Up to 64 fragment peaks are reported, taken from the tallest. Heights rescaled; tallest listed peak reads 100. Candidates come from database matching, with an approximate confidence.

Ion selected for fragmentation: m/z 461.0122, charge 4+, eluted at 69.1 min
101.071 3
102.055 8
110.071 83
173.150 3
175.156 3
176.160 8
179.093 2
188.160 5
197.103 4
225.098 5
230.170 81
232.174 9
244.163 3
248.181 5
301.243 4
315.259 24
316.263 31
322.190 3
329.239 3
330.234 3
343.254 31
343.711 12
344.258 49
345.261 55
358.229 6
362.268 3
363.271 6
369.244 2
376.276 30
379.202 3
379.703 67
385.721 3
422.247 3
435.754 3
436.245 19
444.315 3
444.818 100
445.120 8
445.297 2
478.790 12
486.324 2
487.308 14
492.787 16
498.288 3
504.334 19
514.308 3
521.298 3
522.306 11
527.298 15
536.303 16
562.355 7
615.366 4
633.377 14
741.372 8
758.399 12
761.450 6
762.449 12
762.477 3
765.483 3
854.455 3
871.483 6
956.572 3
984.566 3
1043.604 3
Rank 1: [TMT6plex]-REQDLLSHEQK[TMT6plex] [high, 99%]
Precursor mass error: -0.6 ppm
Matched intensity: 48%
Cleavages seen: 8 of 10
Source protein: Semenogelin-1 (SEMG1, P04279)
Location: 413-423
Precursor neutral mass: 1840.020 Da
Cleavage: one end was not made by the enzyme
Residues whose order the peaks leave open: R1-Q3
Fragment ions:
101.07: Q immonium
102.06: E immonium
110.07: H immonium
230.17: whole tag
322.19: b3++
376.28: y1
379.70: b4++
385.72: y4++
436.25: b5++
486.32: y2-H2O
487.31: y2-NH3
492.79: b6++
498.29: b2-NH3
504.33: y2
527.30: b7-H2O++
536.30: b7++
615.37: y3-H2O
633.38: y3
741.37: b4-NH3
758.40: b4
854.46: b5-NH3
871.48: b5
956.57: a6
984.57: b6

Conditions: The sample was obtained from Homo sapiens. The sample was digested using trypsin. Precursors were fragmented using HCD; instrument: LTQ Orbitrap Velos.